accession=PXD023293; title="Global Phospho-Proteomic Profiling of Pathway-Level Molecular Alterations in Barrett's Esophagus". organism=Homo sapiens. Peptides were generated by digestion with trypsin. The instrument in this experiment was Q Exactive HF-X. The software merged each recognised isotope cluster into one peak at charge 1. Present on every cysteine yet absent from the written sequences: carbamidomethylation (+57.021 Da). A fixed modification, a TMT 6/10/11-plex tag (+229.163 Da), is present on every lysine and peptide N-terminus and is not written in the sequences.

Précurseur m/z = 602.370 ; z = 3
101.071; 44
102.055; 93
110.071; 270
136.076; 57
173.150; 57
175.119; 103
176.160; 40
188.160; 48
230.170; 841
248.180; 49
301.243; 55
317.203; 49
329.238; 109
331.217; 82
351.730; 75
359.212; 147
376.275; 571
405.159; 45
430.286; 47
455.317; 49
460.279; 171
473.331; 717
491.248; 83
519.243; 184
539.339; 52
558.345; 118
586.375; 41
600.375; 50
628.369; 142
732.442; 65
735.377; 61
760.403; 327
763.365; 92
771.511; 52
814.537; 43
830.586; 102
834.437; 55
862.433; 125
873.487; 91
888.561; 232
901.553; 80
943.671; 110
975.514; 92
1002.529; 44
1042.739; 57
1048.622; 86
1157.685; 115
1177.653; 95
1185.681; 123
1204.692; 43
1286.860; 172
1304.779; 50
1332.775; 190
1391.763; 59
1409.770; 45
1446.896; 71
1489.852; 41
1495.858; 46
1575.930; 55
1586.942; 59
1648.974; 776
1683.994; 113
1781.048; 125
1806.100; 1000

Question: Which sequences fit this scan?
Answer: ECPFVIKPK
P(correct): 99%

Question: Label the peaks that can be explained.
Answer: 102.055 (E immonium), 230.170 (intact tag), 331.217 (a1), 359.212 (b1), 376.275 (y1), 405.159 (internal-CPF), 455.317 (y2-H2O), 473.331 (y2), 491.248 (a2), 519.243 (b2), 763.365 (b4), 814.537 (internal-PFVIK), 830.586 (y3), 834.437 (a5), 862.433 (b5), 943.671 (y4), 975.514 (b6), 1042.739 (y5), 1286.860 (y7), 1304.779 (a7), 1332.775 (b7), 1446.896 (y8)

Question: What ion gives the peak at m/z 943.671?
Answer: The peak at m/z 943.671 is the ion y4, which here means the last 4 residues (IKPK), charge 1+.

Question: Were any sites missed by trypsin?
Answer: No missed sites.

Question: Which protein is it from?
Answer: E3 ubiquitin-protein ligase HUWE1 (HUWE1, Q7Z6Z7), residues 470 to 478.